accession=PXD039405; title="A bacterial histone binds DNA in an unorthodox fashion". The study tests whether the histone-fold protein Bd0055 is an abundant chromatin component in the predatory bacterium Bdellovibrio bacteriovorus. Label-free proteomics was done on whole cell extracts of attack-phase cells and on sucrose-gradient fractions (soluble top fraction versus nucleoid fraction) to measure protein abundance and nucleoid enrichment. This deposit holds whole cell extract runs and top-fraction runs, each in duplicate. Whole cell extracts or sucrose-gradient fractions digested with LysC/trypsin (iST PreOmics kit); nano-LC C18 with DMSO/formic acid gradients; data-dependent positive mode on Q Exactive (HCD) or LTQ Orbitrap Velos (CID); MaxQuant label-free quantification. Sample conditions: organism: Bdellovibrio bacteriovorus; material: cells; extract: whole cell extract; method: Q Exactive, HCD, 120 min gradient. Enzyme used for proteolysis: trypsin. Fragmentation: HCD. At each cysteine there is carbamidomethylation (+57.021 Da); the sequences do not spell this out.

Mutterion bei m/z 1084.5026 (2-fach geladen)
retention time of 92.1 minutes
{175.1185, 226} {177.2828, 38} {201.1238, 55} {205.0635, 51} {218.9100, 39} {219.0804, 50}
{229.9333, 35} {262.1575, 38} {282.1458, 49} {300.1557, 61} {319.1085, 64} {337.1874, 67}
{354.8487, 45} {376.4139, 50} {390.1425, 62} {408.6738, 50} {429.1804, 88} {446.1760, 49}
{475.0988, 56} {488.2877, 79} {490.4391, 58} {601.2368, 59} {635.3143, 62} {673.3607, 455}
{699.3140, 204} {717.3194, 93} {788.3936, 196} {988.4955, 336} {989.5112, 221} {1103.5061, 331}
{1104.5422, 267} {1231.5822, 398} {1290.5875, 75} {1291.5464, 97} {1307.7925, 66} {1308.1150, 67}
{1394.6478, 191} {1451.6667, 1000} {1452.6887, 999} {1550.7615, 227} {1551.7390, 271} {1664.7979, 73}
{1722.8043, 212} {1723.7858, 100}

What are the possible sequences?
EVAM[Oxidation]GNVGYQDSLDANEAIR - 99%

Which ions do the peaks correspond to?
y13 1451.6667, y6 673.3607, y11 1231.5822, y9 988.4955, y14 1550.7615, y1 175.1185, b7-H2O 699.3140, y7 788.3936, y12 1394.6478, b7 717.3194, b4-H2O 429.1804, y4 488.2877, y15 1664.7979, int M[Oxidation]GN 319.1085, int AM[Oxidation]GN 390.1425, b3 300.1557, b6-NH3 601.2368, a2 201.1238, int M[Oxidation]G 205.0635, int AM[Oxidation] 219.0804, b3-H2O 282.1458